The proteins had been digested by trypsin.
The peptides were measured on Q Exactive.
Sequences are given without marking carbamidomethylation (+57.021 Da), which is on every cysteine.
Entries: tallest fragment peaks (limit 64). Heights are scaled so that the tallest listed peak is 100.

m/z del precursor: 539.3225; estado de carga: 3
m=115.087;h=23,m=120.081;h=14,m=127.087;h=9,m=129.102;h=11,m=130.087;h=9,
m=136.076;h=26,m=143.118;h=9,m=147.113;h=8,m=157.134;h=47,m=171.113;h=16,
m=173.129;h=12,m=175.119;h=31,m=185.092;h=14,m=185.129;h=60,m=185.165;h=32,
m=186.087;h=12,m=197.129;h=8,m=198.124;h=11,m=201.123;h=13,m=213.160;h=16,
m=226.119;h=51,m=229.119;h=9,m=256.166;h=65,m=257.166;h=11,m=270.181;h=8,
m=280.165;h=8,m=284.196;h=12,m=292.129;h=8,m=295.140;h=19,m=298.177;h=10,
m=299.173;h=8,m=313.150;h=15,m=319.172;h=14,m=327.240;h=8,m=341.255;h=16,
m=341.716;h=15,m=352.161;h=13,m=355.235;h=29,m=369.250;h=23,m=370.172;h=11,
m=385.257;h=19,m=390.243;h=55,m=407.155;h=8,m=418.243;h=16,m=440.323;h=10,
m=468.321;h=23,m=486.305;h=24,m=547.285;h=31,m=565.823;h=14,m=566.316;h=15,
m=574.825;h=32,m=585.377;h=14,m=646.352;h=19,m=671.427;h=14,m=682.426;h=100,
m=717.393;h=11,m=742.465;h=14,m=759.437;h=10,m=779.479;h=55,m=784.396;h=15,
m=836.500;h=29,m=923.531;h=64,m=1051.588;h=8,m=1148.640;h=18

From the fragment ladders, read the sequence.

The uncharged mass of the precursor at m/z 539.3225 (3+) is 1614.946 Da.

Take water plus a proton (19.018) as the start and read the y series from the C-terminus:
y1 175.119: +156.101 = R
y3 385.257: +210.138 = perhaps L/I + P (order unknown)
y4 486.305: +101.048 = T
y5 585.377: +99.072 = V
y6 682.426: +97.049 = P
y7 779.479: +97.053 = P
y8 836.500: +57.021 = G
y9 923.531: +87.031 = S
y10 1051.588: +128.057 = Q
y11 1148.640: +97.052 = P
Spacing between the final y ion and MH+: 467.31 = a gap that this step does not resolve

b series, reading in from the N-terminus, initial value a proton (1.007):
b2 185.129: +184.122 = perhaps A + L/I (order unknown)
b3 256.166: +71.037 = A
b4 369.250: +113.084 = L/I
b5 468.321: +99.071 = V

Combined: [184.122]ALVPQSGPPVT[210.138]R. These steps give only the mass of each gap. Mass does not tell L from I, so L stands for either.

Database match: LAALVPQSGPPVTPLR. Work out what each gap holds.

184.122 = LA (calculated 184.121)
210.138 = PL (calculated 210.137)
Its calculated mass is 1614.946 Da, and the precursor gives 1614.946.

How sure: high
Assigned peaks: 682.426 is y6, 256.166 is b3, 923.531 is y9, 185.129 is b2, 779.479 is y7, 390.243 is y7(2+), 226.119 is int(PQ), 157.134 is a2, 574.825 is y11(2+), 185.165 is int(LV-CO), 175.119 is y1, 836.500 is y8, 355.235 is int(AALV), 486.305 is y4, 369.250 is b4, 468.321 is b5, 385.257 is y3, 295.140 is int(PQS-H2O), 1148.640 is y11, 341.255 is a4, 213.160 is int(LV), 341.716 is y6(2+), 313.150 is int(PQS), 566.316 is y11-NH3(2+), 585.377 is y5, 565.823 is y11-H2O(2+), 201.123 is int(VT), 284.196 is int(ALV), 173.129 is int(VT-CO), 370.172 is int(PQSG), 198.124 is int(PQ-CO), 298.177 is int(PVT), 440.323 is a5, 1051.588 is y10, 197.129 is int(VP), 280.165 is int(PVT-H2O)